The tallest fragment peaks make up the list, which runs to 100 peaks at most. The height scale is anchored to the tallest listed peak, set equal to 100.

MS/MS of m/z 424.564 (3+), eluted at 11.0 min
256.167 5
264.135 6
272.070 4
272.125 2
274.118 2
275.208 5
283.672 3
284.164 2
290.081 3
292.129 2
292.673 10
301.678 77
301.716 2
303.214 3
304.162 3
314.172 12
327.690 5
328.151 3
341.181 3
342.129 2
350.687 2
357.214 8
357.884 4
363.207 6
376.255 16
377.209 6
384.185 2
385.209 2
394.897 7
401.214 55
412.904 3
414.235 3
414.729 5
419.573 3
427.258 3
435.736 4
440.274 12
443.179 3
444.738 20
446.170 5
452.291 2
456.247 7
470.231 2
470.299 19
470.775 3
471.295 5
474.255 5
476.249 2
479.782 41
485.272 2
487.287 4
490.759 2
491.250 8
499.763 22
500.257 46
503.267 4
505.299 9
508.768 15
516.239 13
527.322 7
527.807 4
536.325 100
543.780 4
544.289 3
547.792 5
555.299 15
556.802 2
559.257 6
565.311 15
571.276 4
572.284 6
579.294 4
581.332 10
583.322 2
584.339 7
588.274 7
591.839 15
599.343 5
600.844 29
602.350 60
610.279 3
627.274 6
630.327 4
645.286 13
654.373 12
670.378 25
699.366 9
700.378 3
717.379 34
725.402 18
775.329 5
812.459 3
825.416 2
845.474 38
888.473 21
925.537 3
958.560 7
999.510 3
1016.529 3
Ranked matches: {"AAIQYAVDHKR": 0.90}
PTMs: none; Formula: C56H90N18O16; Share of listed intensity explained: 23%; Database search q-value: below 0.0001; From protein: Isocitrate dehydrogenase [NADP] (icd, Q1D6J3); Position in protein: 208-218; Order not fixed by the main ion series: K10-R11
Labelled peaks: 256.17 b3, 303.21 y2, 327.69 y5++, 363.21 y6++, 377.21 y9+++, 435.74 y7-H2O++, 440.27 y3, 444.74 y7++, 476.25 AIQY internal, 499.76 y8-H2O++, 500.26 y8-NH3++, 508.77 y8++, 555.30 y4, 556.80 y9-NH3++, 565.31 y9++, 654.37 y5, 700.38 b7-NH3, 725.40 y6, 888.47 y7, 999.51 y8-NH3, 1016.53 y8
Probably co-isolated: AELLKDPETKK, charge 3, m/z 424.58; its peaks: 275.21 y2, 314.17 b3, 376.26 y3, 427.26 b4, 505.30 y4, 602.35 y5, 670.38 b6, 717.38 y6, 845.47 y7, 958.56 y8

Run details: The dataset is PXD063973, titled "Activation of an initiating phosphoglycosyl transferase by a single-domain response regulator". This one is from Myxococcus xanthus DK 1622. Cleaved with trypsin. Instrument: Orbitrap Exploris 480; fragmentation: HCD.